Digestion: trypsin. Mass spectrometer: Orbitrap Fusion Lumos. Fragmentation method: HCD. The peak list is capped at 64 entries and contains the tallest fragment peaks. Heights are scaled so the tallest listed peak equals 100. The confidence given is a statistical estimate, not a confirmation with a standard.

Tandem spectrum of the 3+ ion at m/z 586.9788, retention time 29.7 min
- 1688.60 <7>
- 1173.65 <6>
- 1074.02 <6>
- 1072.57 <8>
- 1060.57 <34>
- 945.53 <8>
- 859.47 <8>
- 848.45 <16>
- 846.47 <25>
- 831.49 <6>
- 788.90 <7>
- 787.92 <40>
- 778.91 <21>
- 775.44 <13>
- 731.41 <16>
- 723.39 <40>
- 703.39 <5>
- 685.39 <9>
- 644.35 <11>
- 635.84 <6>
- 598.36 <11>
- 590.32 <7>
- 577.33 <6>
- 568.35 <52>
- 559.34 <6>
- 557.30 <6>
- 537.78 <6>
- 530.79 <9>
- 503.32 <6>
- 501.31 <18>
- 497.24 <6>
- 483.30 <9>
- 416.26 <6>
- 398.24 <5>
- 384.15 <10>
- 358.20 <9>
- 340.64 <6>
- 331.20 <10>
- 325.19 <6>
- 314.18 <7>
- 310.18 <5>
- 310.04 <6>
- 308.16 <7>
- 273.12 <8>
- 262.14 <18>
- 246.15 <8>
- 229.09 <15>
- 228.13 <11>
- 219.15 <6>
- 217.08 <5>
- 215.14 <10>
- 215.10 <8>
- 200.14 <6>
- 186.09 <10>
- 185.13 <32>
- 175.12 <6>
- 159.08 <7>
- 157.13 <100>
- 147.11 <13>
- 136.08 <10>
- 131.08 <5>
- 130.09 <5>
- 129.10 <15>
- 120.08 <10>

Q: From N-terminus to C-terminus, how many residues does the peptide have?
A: It has 17 residues.

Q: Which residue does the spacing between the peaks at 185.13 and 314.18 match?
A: The step is 129.05; glutamate (E) has residue mass 129.04 and matches it.

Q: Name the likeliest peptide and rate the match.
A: ALESANLGGDKLNTIDK
Estimated confidence: 99%

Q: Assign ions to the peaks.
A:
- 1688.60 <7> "?"
- 1173.65 <6> "y11"
- 1074.02 <6> "?"
- 1072.57 <8> "?"
- 1060.57 <34> "y10"
- 945.53 <8> "?"
- 859.47 <8> "?"
- 848.45 <16> "?"
- 846.47 <25> "?"
- 831.49 <6> "y7"
- 788.90 <7> "?"
- 787.92 <40> "y15(2+)"
- 778.91 <21> "y15-H2O(2+)"
- 775.44 <13> "?"
- 731.41 <16> "?"
- 723.39 <40> "y14(2+)"
- 703.39 <5> "y6"
- 685.39 <9> "y6-H2O"
- 644.35 <11> "y12(2+)"
- 635.84 <6> "y12-NH3(2+)"
- 598.36 <11> "?"
- 590.32 <7> "y5"
- 577.33 <6> "?"
- 568.35 <52> "?"
- 559.34 <6> "?"
- 557.30 <6> "?"
- 537.78 <6> "?"
- 530.79 <9> "y10(2+)"
- 503.32 <6> "?"
- 501.31 <18> "?"
- 497.24 <6> "?"
- 483.30 <9> "?"
- 416.26 <6> "y7(2+)"
- 398.24 <5> "?"
- 384.15 <10> "?"
- 358.20 <9> "y3-NH3"
- 340.64 <6> "?"
- 331.20 <10> "?"
- 325.19 <6> "?"
- 314.18 <7> "b3"
- 310.18 <5> "?"
- 310.04 <6> "?"
- 308.16 <7> "?"
- 273.12 <8> "int. SAN"
- 262.14 <18> "y2"
- 246.15 <8> "?"
- 229.09 <15> "?"
- 228.13 <11> "int. NL"
- 219.15 <6> "?"
- 217.08 <5> "int. ES"
- 215.14 <10> "int. TI"
- 215.10 <8> "?"
- 200.14 <6> "int. NL-CO"
- 186.09 <10> "int. AN"
- 185.13 <32> "b2"
- 175.12 <6> "?"
- 159.08 <7> "int. SA"
- 157.13 <100> "a2"
- 147.11 <13> "y1"
- 136.08 <10> "?"
- 131.08 <5> "int. SA-CO"
- 130.09 <5> "y1-NH3"
- 129.10 <15> "y1-H2O"
- 120.08 <10> "?"

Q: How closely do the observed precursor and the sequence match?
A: The mass error is -0.8 ppm, as the calculated m/z is 586.9793.

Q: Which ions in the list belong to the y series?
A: y1, y2, y5, y6, y7, y10, y11, y12, y14 and y15.

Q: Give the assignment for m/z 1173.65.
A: m/z 1173.65: y11, the last 11 residues (LGGDKLNTIDK), charge 1+.

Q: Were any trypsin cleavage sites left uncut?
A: After K11; 1 in total.